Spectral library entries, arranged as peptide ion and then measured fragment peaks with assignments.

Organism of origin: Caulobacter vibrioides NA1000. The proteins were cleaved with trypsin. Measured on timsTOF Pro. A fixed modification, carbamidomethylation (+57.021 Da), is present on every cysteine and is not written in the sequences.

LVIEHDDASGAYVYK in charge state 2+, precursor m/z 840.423
BEGIN PEAKS
(1681.836,100.00)
(1467.677,33.76) y13
(1355.581,10.41)
(832.433,8.48)
(822.406,5.89) b7
(409.244,5.73) y3
(613.784,5.62)
(463.215,4.90)
(419.763,4.79)
(734.300,4.63)
(635.306,4.24)
(592.347,4.13) b5
(493.272,3.96)
(352.200,3.85)
(981.462,3.47)
(784.367,3.36)
(666.311,3.25)
(1046.493,3.25)
(572.310,3.20) y4
(498.257,3.03)
(648.735,2.97)
(716.415,2.97)
(783.285,2.97)
(619.257,2.92)
(842.456,2.92)
(1336.593,2.92) y12-H2O
(326.238,2.86) b3
(267.106,2.81)
(567.317,2.81)
(1271.577,2.81) b12
(382.132,2.64)
(611.832,2.64)
(613.290,2.59) y11++
(700.362,2.53) y6
(810.939,2.48)
(722.743,2.42)
(784.886,2.42)
(893.439,2.42) b8
(1108.542,2.42) b11
(1244.451,2.42)
(455.292,2.26) b4
(636.284,2.20)
(572.291,2.15)
(708.372,2.15)
(735.395,2.15)
(1059.441,2.15)
(1110.530,2.09)
(342.201,2.04) int(VIE)
(831.407,2.04) p-H2O++
(399.865,1.98)
(1355.531,1.98)
(644.193,1.93)
(973.452,1.93) y9
(1182.615,1.93)
(310.178,1.82) y2
(495.218,1.76) int(IEHD)
(787.394,1.71) y7
(1342.655,1.71)
(564.353,1.60) a5
(817.309,1.60)
(1287.691,1.60)
(716.381,1.54)
(965.465,1.43)
(842.332,1.32)
END PEAKS
Conf.: 90%

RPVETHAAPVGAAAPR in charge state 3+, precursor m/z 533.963
BEGIN PEAKS
(1599.871,100.00) p
(738.426,96.92) y8
(862.454,88.67) b8
(542.304,87.89) y6
(791.417,86.45) b7
(692.383,48.07) a6
(720.385,37.79) b6
(862.451,31.93)
(369.717,27.66) y8++
(641.373,27.25) y7
(809.466,26.42) y9
(583.318,24.74) b5
(555.321,11.12)
(565.309,9.70) b5-H2O
(880.488,9.22) y10
(675.353,9.05)
(482.276,8.40) b4
(485.288,7.93) y5
(584.308,6.55)
(542.281,6.25)
(593.825,6.03) b12++
(584.330,5.26)
(763.419,5.22) a7
(325.178,5.13)
(558.298,5.04) b11++
(834.461,4.53) a8
(528.622,4.35)
(494.570,4.27)
(862.422,4.27)
(360.414,3.92)
(329.696,3.84)
(423.721,3.79)
(528.295,3.79) p-NH3+++
(432.192,3.71)
(351.686,3.58) b6-H2O++
(527.269,3.53)
(721.371,3.53)
(310.150,3.49) int(THA)
(331.167,3.49)
(509.281,3.49) y11++
(412.515,3.41)
(382.219,3.36)
(467.263,3.36) int(PVGAAA)
(629.838,3.27)
(397.225,3.19) y4-NH3
(458.243,3.19)
(706.365,3.02)
(519.874,2.97)
(608.804,2.97)
(516.795,2.93)
(738.378,2.89)
(337.688,2.76)
(525.267,2.76)
(460.680,2.72)
(720.221,2.72)
(863.410,2.72)
(457.115,2.67)
(514.282,2.63)
(537.315,2.63)
(665.355,2.63) y14-NH3++
(262.130,2.59)
(344.208,2.54)
(666.320,2.50)
(321.155,2.46)
END PEAKS
Conf.: 99%

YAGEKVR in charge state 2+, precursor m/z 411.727
BEGIN PEAKS
(659.381,100.00) y6
(588.345,66.26) y5
(402.279,31.03) y3
(294.673,13.34) y5++
(330.193,12.26) y6++
(571.319,9.22) y5-NH3
(403.208,8.46) p-NH3++
(375.783,7.92)
(402.195,6.40)
(531.326,6.29) y4
(534.327,6.18)
(554.294,5.86)
(352.813,5.53)
(293.109,5.21)
(581.286,5.21)
(291.147,4.99)
(602.353,4.99)
(274.185,4.88) y2
(683.377,4.56)
(694.328,4.45)
(363.180,4.34)
(485.267,4.34)
(433.242,4.23)
(578.274,4.01)
(618.384,4.01)
(570.324,3.90) y5-H2O
(643.356,3.90)
(666.323,3.90)
(527.297,3.69)
(642.357,3.25) y6-NH3
(590.165,3.15)
(650.340,2.82)
(387.991,2.06)
(428.230,1.73)
(382.682,1.52)
END PEAKS
Conf.: 99%